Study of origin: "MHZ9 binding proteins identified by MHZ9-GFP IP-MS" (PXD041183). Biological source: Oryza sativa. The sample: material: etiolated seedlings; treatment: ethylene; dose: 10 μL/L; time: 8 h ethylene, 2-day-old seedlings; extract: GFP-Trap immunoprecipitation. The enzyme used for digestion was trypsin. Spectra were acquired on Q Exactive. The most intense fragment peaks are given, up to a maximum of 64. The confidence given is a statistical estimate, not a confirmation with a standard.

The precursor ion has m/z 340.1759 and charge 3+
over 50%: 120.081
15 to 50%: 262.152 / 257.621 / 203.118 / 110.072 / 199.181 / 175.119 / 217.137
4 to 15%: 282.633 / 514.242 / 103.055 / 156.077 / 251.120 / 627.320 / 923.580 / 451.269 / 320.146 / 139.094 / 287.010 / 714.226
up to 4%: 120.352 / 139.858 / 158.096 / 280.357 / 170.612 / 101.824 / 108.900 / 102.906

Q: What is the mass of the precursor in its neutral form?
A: Using (m/z − 1.00728) × 3, the mass is 1017.506 Da.

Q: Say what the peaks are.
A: 175.119 y1 +R | 262.152 y2 +S | 514.242 y4 +HD | 257.621 y4 2+ | 627.320 y5 +L | 251.120 a2 | 110.072 immonium H | 120.081 immonium F

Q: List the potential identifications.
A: FMLLHDSR
Conf.: 0.95

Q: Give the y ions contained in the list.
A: y1, y2, y4 and y5.

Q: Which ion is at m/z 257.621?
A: The ion observed at m/z 257.621 is y4 2+. It represents the last 4 residues (HDSR), charge 2+.

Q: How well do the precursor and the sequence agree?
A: The theoretical value, m/z 340.1761, yields a relative error of -0.7 ppm.